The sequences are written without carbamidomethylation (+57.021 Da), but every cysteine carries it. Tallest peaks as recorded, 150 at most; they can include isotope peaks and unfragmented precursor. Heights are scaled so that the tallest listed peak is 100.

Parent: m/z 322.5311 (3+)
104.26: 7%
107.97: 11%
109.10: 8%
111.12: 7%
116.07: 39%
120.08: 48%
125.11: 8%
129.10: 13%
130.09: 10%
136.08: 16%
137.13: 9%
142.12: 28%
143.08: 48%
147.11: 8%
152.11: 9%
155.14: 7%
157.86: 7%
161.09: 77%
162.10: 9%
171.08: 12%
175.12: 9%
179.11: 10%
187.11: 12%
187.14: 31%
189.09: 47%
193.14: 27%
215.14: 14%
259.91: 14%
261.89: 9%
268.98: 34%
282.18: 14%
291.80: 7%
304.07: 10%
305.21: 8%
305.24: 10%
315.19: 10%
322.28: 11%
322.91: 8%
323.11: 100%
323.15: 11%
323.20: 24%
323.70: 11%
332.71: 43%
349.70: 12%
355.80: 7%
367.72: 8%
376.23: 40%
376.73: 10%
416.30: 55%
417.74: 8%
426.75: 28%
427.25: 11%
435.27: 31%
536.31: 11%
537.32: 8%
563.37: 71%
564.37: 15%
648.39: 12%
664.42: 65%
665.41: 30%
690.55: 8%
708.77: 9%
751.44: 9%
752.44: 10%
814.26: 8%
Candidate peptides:
#1 LTSTFLRK 0.99
Elemental formula: C44H76N12O12; Precursor error: +0.9 ppm; Explained intensity: 49%; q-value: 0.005; Protein: Prostaglandin-H2 D-isomerase (Ptgds, O09114); Peptide ends: one end was not made by the enzyme
Assignments: TS-CO internal at 161.09, y4 at 563.37, y5 at 664.42, y3 at 416.30, imm(F) at 120.08, TS internal at 189.09, y5²⁺ at 332.71, y6²⁺ at 376.23, a2 at 187.14, y7²⁺ at 426.75, y4+i at 564.37, b2 at 215.14, y4²⁺ at 282.18, y1-H2O at 129.10, TS-H2O internal at 171.08, y7²⁺+i at 427.25, y6²⁺+i at 376.73, y1-NH3 at 130.09, TS-CO internal+i at 162.10, y2²⁺ at 152.11, y6 at 751.44, y7-H2O²⁺ at 417.74, y1 at 147.11

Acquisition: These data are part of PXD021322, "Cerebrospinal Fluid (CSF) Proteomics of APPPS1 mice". Sample from Mus musculus. The sample: material: cerebrospinal fluid; time: adult. The proteins had been digested by trypsin. Spectra were recorded on Q Exactive using HCD fragmentation.